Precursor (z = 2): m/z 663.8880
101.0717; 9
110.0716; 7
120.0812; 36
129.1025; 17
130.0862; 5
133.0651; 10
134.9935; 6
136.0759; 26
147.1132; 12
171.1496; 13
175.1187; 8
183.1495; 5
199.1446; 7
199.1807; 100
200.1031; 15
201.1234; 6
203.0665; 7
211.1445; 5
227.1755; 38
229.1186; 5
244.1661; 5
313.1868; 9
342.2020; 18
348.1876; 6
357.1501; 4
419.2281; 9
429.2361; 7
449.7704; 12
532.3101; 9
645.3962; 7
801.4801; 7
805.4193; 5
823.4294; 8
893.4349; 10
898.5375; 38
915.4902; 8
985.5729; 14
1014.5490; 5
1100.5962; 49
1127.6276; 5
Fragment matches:
129.1025 → y1-H2O+
130.0862 → y1-NH3+
147.1132 → y1+
199.1807 → a2+
201.1234 → ID-CO internal
203.0665 → DS internal
227.1755 → b2+
229.1186 → ID internal
342.2020 → b3+
348.1876 → y3+
419.2281 → y4+
429.2361 → b4+
449.7704 → y9++
532.3101 → y5+
645.3962 → y6+
801.4801 → y8+
898.5375 → y9+
985.5729 → y10+
1100.5962 → y11+
Match: LIDSPGVILASNK, probability 99%
Error: +4.5 ppm | Explained intensity: 64% | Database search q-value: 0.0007 | Source protein: Nst-1 (WBGene00105824, A0A2A6CT38) | Protein positions: 306-318

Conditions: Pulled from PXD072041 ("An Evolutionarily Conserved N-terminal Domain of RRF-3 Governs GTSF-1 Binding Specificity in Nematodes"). Organisms in this study: Caenorhabditis briggsae and Pristionchus pacificus. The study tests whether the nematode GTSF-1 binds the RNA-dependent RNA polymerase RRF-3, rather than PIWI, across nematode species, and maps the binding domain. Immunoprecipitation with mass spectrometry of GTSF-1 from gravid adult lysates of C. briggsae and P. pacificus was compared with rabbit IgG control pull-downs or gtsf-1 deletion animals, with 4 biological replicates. Experimental condition: material: whole animals (gravid adults); genotype: wild type; treatment: IgG control (rabbit IgG); time: adult; extract: immunoprecipitation. The proteins underwent trypsin digestion. The peptide ions were fragmented by HCD; the mass spectrometer was Q Exactive Plus.